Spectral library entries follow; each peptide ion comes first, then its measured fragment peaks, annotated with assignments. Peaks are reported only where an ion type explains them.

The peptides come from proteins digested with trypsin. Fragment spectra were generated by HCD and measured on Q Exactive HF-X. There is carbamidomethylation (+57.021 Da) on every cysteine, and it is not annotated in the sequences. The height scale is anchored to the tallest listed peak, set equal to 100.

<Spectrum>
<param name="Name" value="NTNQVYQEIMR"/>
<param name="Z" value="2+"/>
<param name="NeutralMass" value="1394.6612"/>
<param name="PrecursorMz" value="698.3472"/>
<masses>136.078 175.122 188.106 198.090 200.142 216.101 228.138 243.112 306.164 330.145 342.183 344.161 419.249 441.179 458.205 540.248 548.295 557.275 676.354 839.420 938.490 1049.525 1066.550 1180.594</masses>
<heights>12 18 23 9 7 44 9 19 15 8 7 5 13 11 18 6 17 6 26 100 50 6 24 25</heights>
<ann>"imm(Y)" "y(1)" "a(2)" "b(2)-H2O" "internal-QV-CO" "b(2)" "internal-QV" "internal-NQ" "y(2)" "b(3)" "internal-NQV" "internal-TNQ" "y(3)" "b(4)-NH3" "b(4)" "b(5)-NH3" "y(4)" "b(5)" "y(5)" "y(6)" "y(7)" "y(8)-NH3" "y(8)" "y(9)"</ann>
</Spectrum>
Confidence: 99%

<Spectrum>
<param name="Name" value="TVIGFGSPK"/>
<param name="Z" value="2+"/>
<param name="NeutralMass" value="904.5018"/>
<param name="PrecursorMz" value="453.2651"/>
<masses>120.083 129.104 130.088 143.120 147.115 171.116 173.131 201.126 226.158 244.169 331.202 349.154 353.208 370.216 388.224 535.295 574.307 592.317 687.395 705.403</masses>
<heights>2 7 2 9 4 5 100 31 5 26 3 2 1 3 3 6 3 26 6 45</heights>
<ann>"imm(F)" "y(1)-H2O" "y(1)-NH3" "internal-IG-CO" "y(1)" "internal-IG" "a(2)" "b(2)" "y(2)-H2O" "y(2)" "y(3)" "internal-GFGS" "y(7)²⁺" "y(4)-H2O" "y(4)" "y(5)" "y(6)-H2O" "y(6)" "y(7)-H2O" "y(7)"</ann>
</Spectrum>
Confidence: 99%

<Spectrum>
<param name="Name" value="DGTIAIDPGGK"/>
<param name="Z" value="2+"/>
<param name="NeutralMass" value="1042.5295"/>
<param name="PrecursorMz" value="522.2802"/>
<masses>129.104 130.089 147.115 237.127 246.112 256.097 274.107 341.186 358.214 369.183 473.242 586.328 657.366</masses>
<heights>22 17 27 8 9 28 32 13 100 9 9 11 29</heights>
<ann>"y(1)-H2O" "y(1)-NH3" "y(1)" "y(5)²⁺" "a(3)" "b(3)-H2O" "b(3)" "y(4)-NH3" "y(4)" "b(4)-H2O" "y(5)" "y(6)" "y(7)"</ann>
</Spectrum>
Confidence: 99%

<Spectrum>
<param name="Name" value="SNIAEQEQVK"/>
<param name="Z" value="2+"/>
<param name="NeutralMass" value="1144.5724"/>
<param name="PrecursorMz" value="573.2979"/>
<masses>101.073 129.104 147.115 185.059 202.085 228.174 315.171 503.293 631.349 760.395 831.433</masses>
<heights>7 76 11 10 100 99 19 11 10 34 67</heights>
<ann>"imm(Q)" "y(1)-H2O" "y(1)" "b(2)-NH3" "b(2)" "y(2)-H2O" "b(3)" "y(4)" "y(5)" "y(6)" "y(7)"</ann>
</Spectrum>
Confidence: 90%